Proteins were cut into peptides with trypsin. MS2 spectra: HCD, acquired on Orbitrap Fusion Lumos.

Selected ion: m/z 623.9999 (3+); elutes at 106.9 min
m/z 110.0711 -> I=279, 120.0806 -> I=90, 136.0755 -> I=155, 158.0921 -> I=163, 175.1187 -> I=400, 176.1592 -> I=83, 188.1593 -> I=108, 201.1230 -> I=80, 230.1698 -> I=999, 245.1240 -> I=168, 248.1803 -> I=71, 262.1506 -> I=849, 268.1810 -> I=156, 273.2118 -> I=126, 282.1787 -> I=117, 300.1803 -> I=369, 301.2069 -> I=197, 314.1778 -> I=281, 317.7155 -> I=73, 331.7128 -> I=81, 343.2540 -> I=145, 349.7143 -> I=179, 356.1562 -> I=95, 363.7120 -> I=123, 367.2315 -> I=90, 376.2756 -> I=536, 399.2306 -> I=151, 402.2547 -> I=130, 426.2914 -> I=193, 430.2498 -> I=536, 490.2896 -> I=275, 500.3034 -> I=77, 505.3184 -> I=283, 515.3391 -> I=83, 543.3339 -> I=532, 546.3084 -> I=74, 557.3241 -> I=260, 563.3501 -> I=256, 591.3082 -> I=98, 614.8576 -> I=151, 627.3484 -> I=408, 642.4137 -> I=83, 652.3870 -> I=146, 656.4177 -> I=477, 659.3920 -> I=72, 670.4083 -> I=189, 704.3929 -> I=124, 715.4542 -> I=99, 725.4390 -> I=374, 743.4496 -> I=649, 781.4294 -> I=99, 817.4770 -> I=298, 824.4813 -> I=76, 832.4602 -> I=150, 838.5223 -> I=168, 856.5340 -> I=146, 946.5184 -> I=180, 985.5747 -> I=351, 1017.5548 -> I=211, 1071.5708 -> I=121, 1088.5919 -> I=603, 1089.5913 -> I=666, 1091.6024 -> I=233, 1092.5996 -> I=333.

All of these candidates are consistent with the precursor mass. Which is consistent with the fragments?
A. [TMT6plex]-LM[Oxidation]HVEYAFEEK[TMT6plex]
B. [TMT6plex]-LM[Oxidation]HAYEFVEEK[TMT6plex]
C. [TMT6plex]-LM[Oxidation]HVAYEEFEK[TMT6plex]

Chosen: C ([TMT6plex]-LM[Oxidation]HVAYEEFEK[TMT6plex]). Matched b and y fragment ions: 8 for A, 6 for B and 10 for C.

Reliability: 99%
Ions assigned: immonium H = 110.07, immonium F = 120.08, immonium Y = 136.08, whole tag = 230.17, b3++ = 314.18, b1+ = 343.25, b4++ = 363.71, y1+ = 376.28, b5++ = 399.23, b2-CH4SO+ = 426.29, b2+ = 490.29, y2+ = 505.32, b3-CH4SO+ = 563.35, b3+ = 627.35, y3+ = 652.39, y4+ = 781.43
Probable second peptide in the scan: [TMT6plex]-AEILSLESR [z=2] - y1+ = 175.12, y2+ = 262.15, b2+ = 430.25, b3+ = 543.33, y5+ = 591.31, b4+ = 656.42, y6+ = 704.39, b5+ = 743.45, y7+ = 817.48, b6+ = 856.53, y8+ = 946.52, b7+ = 985.57